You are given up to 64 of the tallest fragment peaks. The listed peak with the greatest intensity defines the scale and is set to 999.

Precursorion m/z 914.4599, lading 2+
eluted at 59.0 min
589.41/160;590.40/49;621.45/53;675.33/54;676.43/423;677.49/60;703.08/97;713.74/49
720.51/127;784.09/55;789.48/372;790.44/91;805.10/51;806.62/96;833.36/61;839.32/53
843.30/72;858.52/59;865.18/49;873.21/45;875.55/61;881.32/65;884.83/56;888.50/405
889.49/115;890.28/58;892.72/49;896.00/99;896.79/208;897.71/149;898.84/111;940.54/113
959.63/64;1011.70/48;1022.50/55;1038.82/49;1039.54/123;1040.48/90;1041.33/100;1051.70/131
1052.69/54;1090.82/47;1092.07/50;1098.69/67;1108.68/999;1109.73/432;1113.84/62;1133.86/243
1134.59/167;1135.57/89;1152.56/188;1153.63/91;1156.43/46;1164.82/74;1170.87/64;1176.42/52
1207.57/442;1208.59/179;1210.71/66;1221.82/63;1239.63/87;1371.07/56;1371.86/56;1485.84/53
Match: LNDDYVGYVLSTQNVK (0.99)
Modified residues: none
Matched intensity: 64%
Bonds covered: 8 of 15
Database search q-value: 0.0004
Precursor neutral mass: 1826.905 Da
Identified fragments: 589.41 = y5, 590.40 = y5 iso1, 621.45 = b5, 676.43 = y6, 677.49 = y6 iso1, 720.51 = b6, 789.48 = y7, 790.44 = y7 iso1, 888.50 = y8, 889.49 = y8 iso1, 940.54 = b8, 1022.50 = b9-NH3, 1039.54 = b9, 1040.48 = b9 iso1, 1051.70 = y9, 1052.69 = y9 iso1, 1108.68 = y10, 1109.73 = y10 iso1, 1134.59 = b10-H2O, 1152.56 = b10, 1153.63 = b10 iso1, 1207.57 = y11, 1208.59 = y11 iso1, 1239.63 = b11, 1485.84 = y13

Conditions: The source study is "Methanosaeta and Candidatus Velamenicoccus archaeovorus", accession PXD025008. Experimental condition: run type: fraction series; organism: Methanosaeta and Candidatus Velamenicoccus archaeovorus (enrichment culture); material: cells; medium: methanogenic medium with limonene as carbon source; fraction: gel slice 01. The proteins were cleaved with trypsin. MS instrument: LTQ Orbitrap Velos | fragmentation: CID. Expect fragment mass errors of up to 0.5 m/z.